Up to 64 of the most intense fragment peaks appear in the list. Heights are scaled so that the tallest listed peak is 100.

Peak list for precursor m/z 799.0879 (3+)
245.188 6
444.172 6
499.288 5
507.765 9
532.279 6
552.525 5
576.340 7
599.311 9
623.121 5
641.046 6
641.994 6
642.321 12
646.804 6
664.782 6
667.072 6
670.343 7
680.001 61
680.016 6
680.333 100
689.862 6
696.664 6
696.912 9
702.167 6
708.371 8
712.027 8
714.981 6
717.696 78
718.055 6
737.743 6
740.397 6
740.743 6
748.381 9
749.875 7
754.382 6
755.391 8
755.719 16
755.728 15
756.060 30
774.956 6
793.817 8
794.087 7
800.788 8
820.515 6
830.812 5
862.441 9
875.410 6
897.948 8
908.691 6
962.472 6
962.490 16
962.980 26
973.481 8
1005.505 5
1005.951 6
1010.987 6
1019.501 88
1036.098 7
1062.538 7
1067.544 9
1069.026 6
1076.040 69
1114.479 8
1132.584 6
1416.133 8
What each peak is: 245.19 -> y2 +LL, 748.38 -> b12(2+), 862.44 -> b14(2+) +VE, 897.95 -> b15(2+) +A, 962.47 -> b16(2+) +E, 1019.50 -> b17(2+) +N, 1076.04 -> b18(2+) +L, 1132.58 -> b19(2+) +L, 1010.99 -> b17-NH3(2+), 1067.54 -> b18-NH3(2+), 444.17 -> int EAEN, 499.29 -> int RRW
Sequence: (+42.01)-TSRRWFHPNITGVEAENLLL, strong, 90%
Elemental formula: C108H167N31O31
Mass error: -1.1 ppm
Backbone bonds with an ion: 7 of 19
Protein: Tyrosine-protein phosphatase non-receptor type 11 (Ptpn11, P35235)
Precursor neutral mass: 2394.242 Da

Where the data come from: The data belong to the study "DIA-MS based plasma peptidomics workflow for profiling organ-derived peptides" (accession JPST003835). The sample was obtained from Mus musculus. Recorded for this sample: material: liver; extract: endogenous peptide extract. Digestion enzyme: none used. MS/MS acquired on timsTOF HT.